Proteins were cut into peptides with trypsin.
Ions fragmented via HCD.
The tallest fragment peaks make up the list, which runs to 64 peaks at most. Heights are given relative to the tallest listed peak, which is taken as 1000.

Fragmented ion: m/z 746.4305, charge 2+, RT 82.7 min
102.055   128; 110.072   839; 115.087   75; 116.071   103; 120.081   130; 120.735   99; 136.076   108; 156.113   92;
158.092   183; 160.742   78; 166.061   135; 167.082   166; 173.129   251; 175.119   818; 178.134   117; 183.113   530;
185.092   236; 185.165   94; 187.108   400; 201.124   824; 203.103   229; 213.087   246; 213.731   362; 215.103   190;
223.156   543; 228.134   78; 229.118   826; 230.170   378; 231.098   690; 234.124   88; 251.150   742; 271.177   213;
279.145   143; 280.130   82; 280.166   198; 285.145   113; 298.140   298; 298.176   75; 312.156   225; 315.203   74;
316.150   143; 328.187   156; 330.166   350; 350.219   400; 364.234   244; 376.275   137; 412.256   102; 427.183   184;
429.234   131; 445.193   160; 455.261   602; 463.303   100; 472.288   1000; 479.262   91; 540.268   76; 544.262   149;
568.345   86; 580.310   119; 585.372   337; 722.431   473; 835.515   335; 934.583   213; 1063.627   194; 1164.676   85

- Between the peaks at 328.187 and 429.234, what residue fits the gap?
  The gap is 101.047, which matches threonine (T), residue mass 101.048.

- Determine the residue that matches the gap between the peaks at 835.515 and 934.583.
  Between the peaks lies a gap of 99.068, matching valine (V), for which the residue mass is 99.068.

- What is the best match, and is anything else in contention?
    IDVTEVIHLPSIR | 99%

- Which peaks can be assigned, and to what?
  [(175.119, "y1"), (472.288, "y4"), (585.372, "y5"), (722.431, "y6"), (835.515, "y7"), (934.583, "y8"), (1063.627, "y9"), (1164.676, "y10"), (229.118, "b2"), (328.187, "b3"), (429.234, "b4"), (158.092, "y1-17"), (271.177, "y2-17"), (455.261, "y4-17"), (568.345, "y5-17"), (540.268, "b5-18"), (201.124, "a2"), (167.082, "internal-PS-18"), (185.092, "internal-PS"), (187.108, "internal-DV-28"), (203.103, "internal-TE-28"), (213.087, "internal-TE-18"), (215.103, "internal-DV"), (223.156, "internal-IH-28"), (231.098, "internal-TE"), (251.150, "internal-IH"), (280.166, "internal-LPS-18"), (298.140, "internal-DVT-18"), (298.176, "internal-LPS"), (312.156, "internal-VTE-18"), (316.150, "internal-DVT"), (330.166, "internal-VTE"), (350.219, "internal-VIH"), (364.234, "internal-IHL"), (445.193, "internal-DVTE"), (463.303, "internal-VIHL"), (479.262, "internal-EVIH"), (102.055, "E immonium"), (110.072, "H immonium")]

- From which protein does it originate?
  Protein slender lobes (sle, Q8INM3), residues 471 to 483.

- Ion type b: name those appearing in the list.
  b2, b3 and b4.